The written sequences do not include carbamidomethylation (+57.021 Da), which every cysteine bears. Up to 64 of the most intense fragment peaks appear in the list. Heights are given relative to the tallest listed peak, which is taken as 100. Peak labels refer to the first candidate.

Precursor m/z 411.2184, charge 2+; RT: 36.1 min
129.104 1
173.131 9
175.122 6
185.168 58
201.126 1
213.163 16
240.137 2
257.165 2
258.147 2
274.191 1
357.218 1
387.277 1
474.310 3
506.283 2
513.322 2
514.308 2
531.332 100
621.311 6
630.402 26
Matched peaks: 175.12 y1 +R, 506.28 y4 +SLM, 621.31 y5 +D, 201.13 b2 +TV, 173.13 a2
Best candidate: TVDSLMR - highly likely, 90%
Modified residues: none | Elemental formula: C33H60N10O12S | Calculated monoisotopic mass: 820.4113 Da | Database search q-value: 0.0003 | Species: Brochothrix thermosphacta | Precursor neutral mass: 820.422 Da | Residues whose order the peaks leave open: T1-V2, S4-M6

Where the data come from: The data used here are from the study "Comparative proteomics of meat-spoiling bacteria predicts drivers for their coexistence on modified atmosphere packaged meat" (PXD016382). Sample conditions: material: bacterial cells; medium: meat simulation medium; time: exponential growth phase. Peptides were generated by digestion with trypsin. Acquisition: HCD on Q Exactive HF-X.